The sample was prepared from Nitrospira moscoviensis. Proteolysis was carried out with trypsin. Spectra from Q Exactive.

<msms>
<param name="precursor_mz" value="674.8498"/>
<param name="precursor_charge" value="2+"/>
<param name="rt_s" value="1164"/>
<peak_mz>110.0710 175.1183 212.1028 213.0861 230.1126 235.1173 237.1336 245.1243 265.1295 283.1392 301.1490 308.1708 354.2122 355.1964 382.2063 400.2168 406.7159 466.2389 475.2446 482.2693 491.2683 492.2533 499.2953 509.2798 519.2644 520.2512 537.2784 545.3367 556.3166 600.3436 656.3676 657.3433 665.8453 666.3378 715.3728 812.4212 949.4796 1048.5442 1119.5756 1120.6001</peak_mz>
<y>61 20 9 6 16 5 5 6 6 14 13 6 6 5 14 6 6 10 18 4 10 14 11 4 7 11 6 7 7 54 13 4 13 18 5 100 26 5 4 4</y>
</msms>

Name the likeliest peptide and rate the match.
QTAVHPDTPQVR (prob. 99%)

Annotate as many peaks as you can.
y7 at 812.42, immonium H at 110.07, y5 at 600.34, y8 at 949.48, y1 at 175.12, p-NH3++ at 666.34, y8++ at 475.24, b2 at 230.11, b3-H2O at 283.14, b4-H2O at 382.21, p-H2O++ at 665.85, b3 at 301.15, b5-NH3 at 520.25, y4 at 499.30, y8-H2O++ at 466.24, b2-H2O at 212.10, b5-H2O at 519.26, b4 at 400.22, internal-AVH at 308.17, y7++ at 406.72, b2-NH3 at 213.09, b5 at 537.28, internal-HP at 235.12, internal-VH at 237.13, y6 at 715.37, y9 at 1048.54, a5 at 509.28, y4-NH3 at 482.27, y10 at 1119.58

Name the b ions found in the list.
b2, b3, b4 and b5.